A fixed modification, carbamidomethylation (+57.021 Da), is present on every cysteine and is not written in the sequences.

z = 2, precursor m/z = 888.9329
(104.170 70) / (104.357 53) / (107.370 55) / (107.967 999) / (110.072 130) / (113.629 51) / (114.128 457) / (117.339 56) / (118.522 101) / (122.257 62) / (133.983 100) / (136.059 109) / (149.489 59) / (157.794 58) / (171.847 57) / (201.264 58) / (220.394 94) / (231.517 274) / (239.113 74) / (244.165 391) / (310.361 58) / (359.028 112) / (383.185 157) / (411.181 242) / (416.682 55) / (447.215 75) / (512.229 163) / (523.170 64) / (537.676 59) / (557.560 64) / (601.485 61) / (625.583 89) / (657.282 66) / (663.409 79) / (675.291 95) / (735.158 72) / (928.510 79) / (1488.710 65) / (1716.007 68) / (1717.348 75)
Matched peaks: 244.165 -> y2, 928.510 -> y9, 411.181 -> b4, 512.229 -> b5, 675.291 -> b6, 657.282 -> b6-H2O, 383.185 -> a4, 110.072 -> imm H
Candidates: {"AAMHTYSSPTVATQSPK": "highly likely"}
Formula: C76H121N21O26S
Share of listed intensity explained: 26%
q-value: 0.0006
Protein match: Probable ATP-dependent RNA helicase DDX20 (Ddx20, Q9JJY4)
Taxon: Mus musculus
Measured neutral mass: 1775.851 Da
Order not shown by the fragments: A1-H4, P9-S15, P16-K17

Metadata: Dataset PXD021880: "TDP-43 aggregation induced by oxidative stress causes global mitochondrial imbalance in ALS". The origin of the sample is Mus musculus. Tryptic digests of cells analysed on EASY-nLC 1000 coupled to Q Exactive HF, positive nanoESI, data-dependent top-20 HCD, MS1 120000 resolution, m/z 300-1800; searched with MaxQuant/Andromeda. For digestion, trypsin was used. The instrument in this experiment was Q Exactive HF. Multiply charged fragments may be listed at their singly charged m/z, since the data were charge-deconvoluted.